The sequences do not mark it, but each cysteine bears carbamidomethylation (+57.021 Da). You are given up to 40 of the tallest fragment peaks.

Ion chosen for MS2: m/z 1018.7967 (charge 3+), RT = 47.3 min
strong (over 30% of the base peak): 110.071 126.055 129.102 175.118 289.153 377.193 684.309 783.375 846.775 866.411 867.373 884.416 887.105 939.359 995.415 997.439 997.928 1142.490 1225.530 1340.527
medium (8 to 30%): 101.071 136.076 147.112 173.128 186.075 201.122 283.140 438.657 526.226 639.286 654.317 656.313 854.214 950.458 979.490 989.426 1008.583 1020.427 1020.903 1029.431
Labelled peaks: 175.118 -> y1; 377.193 -> y3; 867.373 -> y7; 995.415 -> y8; 1142.490 -> y9; 1029.431 -> y17++; 289.153 -> b2; 684.309 -> b6; 783.375 -> b7; 884.416 -> b8; 1225.530 -> y10-CH4SO; 997.439 -> y17-CH4SO++; 1020.427 -> y17-H2O++; 1020.903 -> y17-NH3++; 866.411 -> b8-H2O; 979.490 -> b9-H2O; 656.313 -> a6; 173.128 -> internal-LS-CO; 201.122 -> internal-LS; 283.140 -> internal-PGQ; 526.226 -> internal-PGQQD; 654.317 -> internal-PGQQDK; 101.071 -> immonium Q; 110.071 -> immonium H
Match: [+27.9949]-FLSNGHVTIPGQQDKDM[+15.9949]FQETMEAMR, very low, 35%; alternatively another sequence or form, moderate, 65%

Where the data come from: This sample is of Mus musculus origin. Peptides were produced with trypsin as the protease. The mass spectrometer used was Q Exactive HF, with HCD as the fragmentation method.